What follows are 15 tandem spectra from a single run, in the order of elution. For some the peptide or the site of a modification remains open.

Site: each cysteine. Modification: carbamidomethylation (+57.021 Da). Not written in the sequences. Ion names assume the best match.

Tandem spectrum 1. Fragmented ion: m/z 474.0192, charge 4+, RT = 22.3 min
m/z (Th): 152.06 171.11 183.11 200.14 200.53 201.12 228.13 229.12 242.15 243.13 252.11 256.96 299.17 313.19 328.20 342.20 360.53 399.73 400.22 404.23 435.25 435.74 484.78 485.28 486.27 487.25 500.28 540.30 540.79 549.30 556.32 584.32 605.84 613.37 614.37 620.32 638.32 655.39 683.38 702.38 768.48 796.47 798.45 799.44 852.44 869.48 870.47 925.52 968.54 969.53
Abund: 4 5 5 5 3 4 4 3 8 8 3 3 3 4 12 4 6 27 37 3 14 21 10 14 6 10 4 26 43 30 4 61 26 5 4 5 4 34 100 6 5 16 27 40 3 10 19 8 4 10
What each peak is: 171.11: int VA | 201.12: int Q(+0.98)V-CO | 229.12: int Q(+0.98)V | 243.13: int IQ(+0.98) | 299.17: y6-NH3^2 | 313.19: int PSK | 342.20: b7^2 | 399.73: y8^2 | 404.23: y12^3 | 435.25: y9^2 | 484.78: y10^2 | 486.27: y5 | 540.30: b17^3 | 540.79: y11-NH3^2 | 549.30: y11^2 | 556.32: a6 | 584.32: b6 | 605.84: y12^2 | 614.37: y6 | 655.39: y13^2 | 683.38: b7 | 768.48: a8 | 796.47: b8 | 798.45: y8 | 869.48: y9 | 925.52: b9 | 968.54: y10
Peptide call: VRDVGGVIQ(+0.98)VAPSKGPGQK
Match probability: 0.45
Runners-up: VRDVGGVIQVAPSKGPGQ(+0.98)K (0.45)
The site of the modification is ambiguous.
Source protein: Foldase protein PrsA (prsA, A0A0D8FUV8)

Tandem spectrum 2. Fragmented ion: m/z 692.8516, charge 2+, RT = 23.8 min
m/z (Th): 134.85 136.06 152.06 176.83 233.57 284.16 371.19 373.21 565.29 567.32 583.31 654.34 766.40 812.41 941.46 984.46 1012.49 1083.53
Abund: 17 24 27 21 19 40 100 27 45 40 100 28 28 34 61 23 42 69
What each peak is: 284.16: b3-H2O | 371.19: y7^2 | 373.21: b4 | 565.29: y5-H2O | 583.31: y5 | 654.34: y6 | 812.41: y8 | 941.46: y9 | 1012.49: y10 | 1083.53: y11
Peptide call: TSIAAEASAPPP(+15.99)EK
Match probability: 0.30
Runners-up: TSIAAEASAPP(+15.99)PEK (0.20); TSIAAEASAP(+15.99)PPEK (0.20)
The site of the modification is ambiguous.

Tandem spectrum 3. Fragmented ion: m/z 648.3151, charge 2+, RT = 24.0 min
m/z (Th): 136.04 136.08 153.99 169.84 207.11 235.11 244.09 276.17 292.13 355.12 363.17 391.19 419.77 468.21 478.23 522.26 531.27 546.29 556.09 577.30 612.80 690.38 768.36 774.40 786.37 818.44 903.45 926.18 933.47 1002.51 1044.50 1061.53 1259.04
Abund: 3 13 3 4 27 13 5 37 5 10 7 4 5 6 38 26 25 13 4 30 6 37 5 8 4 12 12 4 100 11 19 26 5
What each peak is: 136.08: Imm-Y | 207.11: a2 | 235.11: b2 | 244.09: int QN(+0.98) | 276.17: y2 | 292.13: int YQ | 363.17: b3 | 391.19: y3 | 478.23: y4 | 522.26: y9-H2O^2 | 531.27: y9^2 | 577.30: y5 | 612.80: y10^2 | 690.38: y6 | 818.44: y7 | 933.47: y8 | 1044.50: y9-NH3 | 1061.53: y9
Peptide call: AYQN(+0.98)QLVSDTR
Match probability: 0.95
Formula: C54H86N16O21; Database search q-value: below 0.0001; Source protein: Foldase protein PrsA (prsA, A0A0D8FUV8)

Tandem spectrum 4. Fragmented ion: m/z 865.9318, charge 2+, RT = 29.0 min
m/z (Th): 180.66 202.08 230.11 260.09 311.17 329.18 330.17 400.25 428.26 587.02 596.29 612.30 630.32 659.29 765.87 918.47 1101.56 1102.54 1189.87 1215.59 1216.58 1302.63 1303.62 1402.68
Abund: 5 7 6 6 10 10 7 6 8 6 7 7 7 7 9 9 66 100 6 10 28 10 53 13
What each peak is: 230.11: int TQ | 260.09: int SGD | 311.17: b3-H2O | 329.18: b3 | 330.17: int ESI | 428.26: b4 | 612.30: b6-H2O | 630.32: b6 | 765.87: y14^2 | 1101.56: y10 | 1216.58: y11 | 1303.62: y12 | 1402.68: y13
Peptide call: VTQVSN(+0.98)PSGDLQESIR
Match probability: 0.40
Runners-up: VTQVSNPSGDLQ(+0.98)ESIR (0.40)
The site of the modification is ambiguous.
Source protein: Cell shape-determining protein MreC (mreC, A0A0D8FXX3)

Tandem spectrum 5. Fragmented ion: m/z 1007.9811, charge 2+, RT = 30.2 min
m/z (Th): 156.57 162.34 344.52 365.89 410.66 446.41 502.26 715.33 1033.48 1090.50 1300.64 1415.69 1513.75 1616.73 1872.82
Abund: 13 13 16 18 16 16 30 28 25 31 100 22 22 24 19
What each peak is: 502.26: y4 | 715.33: b7 | 1033.48: y9 | 1090.50: y10 | 1300.64: y12 | 1415.69: y13 | 1616.73: y15
Peptide call: IDAVNSDPLGTTEAEPETR
Match probability: 0.90
Formula: C83H135N23O35; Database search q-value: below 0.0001; Source protein: Uncharacterized protein (FEAC_02160, A0A0D8FY12)

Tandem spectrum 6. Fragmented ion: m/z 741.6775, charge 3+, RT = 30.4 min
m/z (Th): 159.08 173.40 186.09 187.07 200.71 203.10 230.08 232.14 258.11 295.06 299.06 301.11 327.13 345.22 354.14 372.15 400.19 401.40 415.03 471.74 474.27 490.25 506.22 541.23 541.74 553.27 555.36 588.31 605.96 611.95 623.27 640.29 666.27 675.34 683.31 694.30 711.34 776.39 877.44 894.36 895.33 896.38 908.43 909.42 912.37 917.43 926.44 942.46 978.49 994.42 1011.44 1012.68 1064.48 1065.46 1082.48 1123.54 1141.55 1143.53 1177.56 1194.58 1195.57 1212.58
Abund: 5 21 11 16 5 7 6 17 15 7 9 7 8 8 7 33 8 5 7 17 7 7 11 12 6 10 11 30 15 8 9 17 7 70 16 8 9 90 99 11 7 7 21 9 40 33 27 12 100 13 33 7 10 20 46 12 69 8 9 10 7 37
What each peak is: 159.08: a2 | 186.09: int AN | 187.07: b2 | 203.10: int TT | 230.08: int N(+0.98)N | 232.14: y2 | 258.11: b3 | 327.13: int NPD | 345.22: y3 | 354.14: b4-H2O | 372.15: b4 | 474.27: y4 | 541.23: int PDVN(+0.98)N | 588.31: y5 | 640.29: int PDVN(+0.98)NV | 666.27: b7-NH3 | 675.34: y6 | 683.31: b7 | 776.39: y7 | 877.44: y8 | 894.36: b9-H2O | 912.37: b9 | 917.43: y17-H2O^2 | 926.44: y17^2 | 978.49: y9 | 994.42: b10-NH3 | 1011.44: b10 | 1065.46: b11-NH3 | 1082.48: b11 | 1123.54: y10-H2O | 1141.55: y10 | 1194.58: y11-H2O | 1195.57: y11-NH3 | 1212.58: y11
Peptide call: ADANPDVN(+0.98)NVAYTTTSNQ(+0.98)LGR
Match probability: 0.60
Runners-up: ADANPDVNN(+0.98)VAYTTTSNQ(+0.98)LGR (0.30)
The site of the modification is ambiguous.
Source protein: cytochrome-c oxidase (ctaC2, A0A0D8FR91)

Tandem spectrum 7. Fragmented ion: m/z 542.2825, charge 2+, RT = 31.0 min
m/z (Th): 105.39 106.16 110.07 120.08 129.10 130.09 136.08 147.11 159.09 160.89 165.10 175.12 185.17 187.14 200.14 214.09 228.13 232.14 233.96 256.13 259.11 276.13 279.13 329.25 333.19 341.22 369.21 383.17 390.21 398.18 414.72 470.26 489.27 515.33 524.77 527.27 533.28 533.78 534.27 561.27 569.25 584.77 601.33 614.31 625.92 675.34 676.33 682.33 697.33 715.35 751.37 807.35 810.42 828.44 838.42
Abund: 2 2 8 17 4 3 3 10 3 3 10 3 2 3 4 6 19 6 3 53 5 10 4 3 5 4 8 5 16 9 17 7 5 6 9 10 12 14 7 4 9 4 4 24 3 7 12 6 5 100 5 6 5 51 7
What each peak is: 110.07: Imm-H | 129.10: y1-H2O | 130.09: y1-NH3 | 147.11: y1 | 159.09: Imm-W | 228.13: a2 | 256.13: b2 | 333.19: y2 | 341.22: a3 | 369.21: b3 | 383.17: int TSHG | 390.21: y3 | 414.72: y7^2 | 470.26: b4 | 527.27: y4 | 533.28: precursor-H2O^2 | 533.78: precursor-H2O^2 iso1 | 614.31: y5 | 697.33: y6-H2O | 715.35: y6 | 751.37: b7 | 810.42: y7-H2O | 828.44: y7
Peptide call: (+27.99)-NLLTSHGWK
Match probability: 0.85
Formula: C49H74N14O14; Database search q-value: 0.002; Source protein: Bacterial extracellular solute-binding protein (FEAC_09250, A0A0D8FVB3)

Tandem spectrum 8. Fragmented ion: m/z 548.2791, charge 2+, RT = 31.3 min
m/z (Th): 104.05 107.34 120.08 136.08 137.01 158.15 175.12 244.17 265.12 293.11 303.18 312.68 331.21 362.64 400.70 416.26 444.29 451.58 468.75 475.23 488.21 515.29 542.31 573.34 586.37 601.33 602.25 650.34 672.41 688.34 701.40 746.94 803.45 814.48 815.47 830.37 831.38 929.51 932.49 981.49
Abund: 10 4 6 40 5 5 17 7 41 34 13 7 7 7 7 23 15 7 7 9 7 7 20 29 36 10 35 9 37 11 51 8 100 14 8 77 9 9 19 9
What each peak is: 104.05: Imm-M | 136.08: Imm-Y | 175.12: y1 | 265.12: a2 | 293.11: b2 | 331.21: y3 | 444.29: y4 | 573.34: y5 | 672.41: y6 | 803.45: y7 | 932.49: y8
Peptide call: YEMVELGVR
Match probability: 0.99
Formula: C48H78N12O15S; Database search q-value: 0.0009; Source protein: Molybdate ABC transporter periplasmic substrate-binding protein (FEAC_29540, A0A0D8FQA8)

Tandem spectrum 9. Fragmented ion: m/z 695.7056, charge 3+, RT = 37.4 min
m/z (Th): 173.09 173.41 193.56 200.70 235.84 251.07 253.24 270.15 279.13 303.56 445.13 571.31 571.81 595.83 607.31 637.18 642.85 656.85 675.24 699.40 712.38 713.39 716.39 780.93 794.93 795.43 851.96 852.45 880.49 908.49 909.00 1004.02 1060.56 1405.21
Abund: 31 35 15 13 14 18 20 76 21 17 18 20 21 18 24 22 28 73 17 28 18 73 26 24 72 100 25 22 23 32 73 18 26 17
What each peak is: 173.09: y2 | 270.15: y3 | 607.31: b11^2 | 656.85: b12^2 | 713.39: b13^2 | 794.93: b14^2 | 795.43: b14^2 iso1 | 908.49: b17^2
Peptide call: WLVQALHGHGNVIYLGGPPG
Match probability: 0.90
Formula: C98H145N27O24; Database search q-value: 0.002; Source protein: Periplasmic binding protein domain-containing protein (FEAC_28220, A0A0D8FQN3)

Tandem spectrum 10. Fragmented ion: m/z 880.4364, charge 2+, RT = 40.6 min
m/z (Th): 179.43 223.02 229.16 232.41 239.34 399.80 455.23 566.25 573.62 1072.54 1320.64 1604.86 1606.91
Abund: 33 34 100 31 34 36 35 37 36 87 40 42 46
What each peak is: 229.16: y2 | 455.23: b5-H2O | 1072.54: y9 | 1320.64: b13
Peptide call: TNSGIGASPPQYFPNPL
Match probability: 0.60

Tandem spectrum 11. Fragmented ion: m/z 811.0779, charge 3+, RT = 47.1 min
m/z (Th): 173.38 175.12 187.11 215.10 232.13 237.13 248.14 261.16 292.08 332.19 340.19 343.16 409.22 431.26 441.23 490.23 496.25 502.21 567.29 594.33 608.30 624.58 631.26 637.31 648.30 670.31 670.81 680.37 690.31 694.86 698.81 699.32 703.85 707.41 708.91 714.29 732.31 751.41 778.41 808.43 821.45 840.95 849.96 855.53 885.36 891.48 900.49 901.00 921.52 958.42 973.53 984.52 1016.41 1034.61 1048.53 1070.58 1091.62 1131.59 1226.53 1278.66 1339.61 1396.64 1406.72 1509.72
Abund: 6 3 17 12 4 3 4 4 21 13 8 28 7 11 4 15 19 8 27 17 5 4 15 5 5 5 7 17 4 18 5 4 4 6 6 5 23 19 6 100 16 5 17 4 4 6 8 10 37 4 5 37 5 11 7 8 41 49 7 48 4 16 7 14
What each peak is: 175.12: y1 | 292.08: b2 | 340.19: int PIE | 409.22: y3 | 441.23: int PIET | 496.25: y4 | 502.21: b4 | 567.29: y5 | 608.30: int PEGPNI | 631.26: b5 | 680.37: y6 | 714.29: b6-H2O | 732.31: b6 | 751.41: y7 | 808.43: y8 | 840.95: y17-H2O^2 | 849.96: y17^2 | 891.48: y18-H2O^2 | 900.49: y18^2 | 901.00: y18^2 iso1 | 921.52: y9 | 958.42: b8 | 1034.61: y10 | 1091.62: y11 | 1226.53: b11 | 1339.61: b12 | 1396.64: b13 | 1509.72: b14
Peptide call: MCPIETPEGPNIGLIGALASYAR isolated at M+1
Match probability: 0.99
Formula: C106H172N28O33S2; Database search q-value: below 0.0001; Source protein: DNA-directed RNA polymerase subunit beta (rpoB, A0A0D8FWV3)

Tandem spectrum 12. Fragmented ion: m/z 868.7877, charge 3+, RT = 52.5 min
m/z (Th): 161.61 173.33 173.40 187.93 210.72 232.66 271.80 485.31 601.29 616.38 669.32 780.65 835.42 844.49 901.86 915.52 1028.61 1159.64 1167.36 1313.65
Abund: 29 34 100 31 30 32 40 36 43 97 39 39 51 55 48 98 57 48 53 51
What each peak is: 616.38: y6 | 844.49: y8 | 915.52: y9 | 1028.61: y10 | 1159.64: y11 | 1313.65: b14
Peptide call: VVEM(+15.99)AGIGPAPFAGMMLADLGATVIR isolated at M+1
Match probability: 0.35
Runners-up: VVEMAGIGPAPFAGM(+15.99)MLADLGATVIR isolated at M+1 (0.15)
The site of the modification is ambiguous.

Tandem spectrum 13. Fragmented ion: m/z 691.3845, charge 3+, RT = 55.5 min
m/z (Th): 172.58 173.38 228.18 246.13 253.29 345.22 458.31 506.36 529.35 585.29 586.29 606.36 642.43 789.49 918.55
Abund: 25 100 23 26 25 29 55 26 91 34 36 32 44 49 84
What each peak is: 345.22: y3 | 458.31: y4 | 529.35: y5 | 585.29: b6 | 642.43: y6 | 789.49: y7 | 918.55: y8
Peptide call: LDEVGAITNLQEFLALLGR
Match probability: 0.90
Formula: C93H154N24O29; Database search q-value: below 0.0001; Source protein: Neutral endopeptidase (pepO, A0A0D8FS07)

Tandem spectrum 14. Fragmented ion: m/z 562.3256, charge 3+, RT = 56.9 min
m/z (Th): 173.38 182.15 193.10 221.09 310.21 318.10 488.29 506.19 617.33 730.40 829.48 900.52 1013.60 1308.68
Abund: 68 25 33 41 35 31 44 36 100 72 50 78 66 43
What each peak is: 193.10: a2 | 221.09: b2 | 310.21: int PLV | 488.29: y4 | 617.33: y5 | 730.40: y6 | 829.48: y7 | 900.52: y8 | 1013.60: y9
Peptide call: GYAAPLVIAVIEELAR
Match probability: 0.90
Formula: C78H129N19O22; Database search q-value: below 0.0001; Source protein: Peptidase M20 dimerisation domain-containing protein (FEAC_27960, A0A0D8FQP2)

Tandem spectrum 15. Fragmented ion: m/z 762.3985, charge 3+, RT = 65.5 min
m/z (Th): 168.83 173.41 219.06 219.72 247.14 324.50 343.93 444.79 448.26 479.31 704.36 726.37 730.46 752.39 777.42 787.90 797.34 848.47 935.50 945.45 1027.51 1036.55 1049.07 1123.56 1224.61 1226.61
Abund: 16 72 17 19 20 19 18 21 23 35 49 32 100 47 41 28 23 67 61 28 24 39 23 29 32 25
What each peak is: 704.36: b6 | 726.37: y13-NH3^2 | 777.42: y6 | 848.47: y7 | 935.50: y8 | 1036.55: y9 | 1123.56: y10 | 1224.61: y11
Peptide call: LSQFVELPFTSTSAEFNVLR
Match probability: 0.90
Formula: C105H161N25O32; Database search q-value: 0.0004; Source protein: Periplasmic oligopeptide-binding protein (oppA, A0A0D8FXN5)

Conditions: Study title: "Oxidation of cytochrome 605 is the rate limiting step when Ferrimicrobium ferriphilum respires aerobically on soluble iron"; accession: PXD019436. The analysed material came from Ferrimicrobium acidiphilum DSM 19497. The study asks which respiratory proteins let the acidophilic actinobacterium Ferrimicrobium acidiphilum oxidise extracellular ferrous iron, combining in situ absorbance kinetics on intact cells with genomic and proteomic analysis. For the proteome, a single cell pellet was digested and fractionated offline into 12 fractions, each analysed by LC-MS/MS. Sample conditions: strain: DSM 19497; material: cells. Proteins were cut into peptides with trypsin. The instrument in this experiment was Orbitrap Fusion; ions were fragmented by HCD.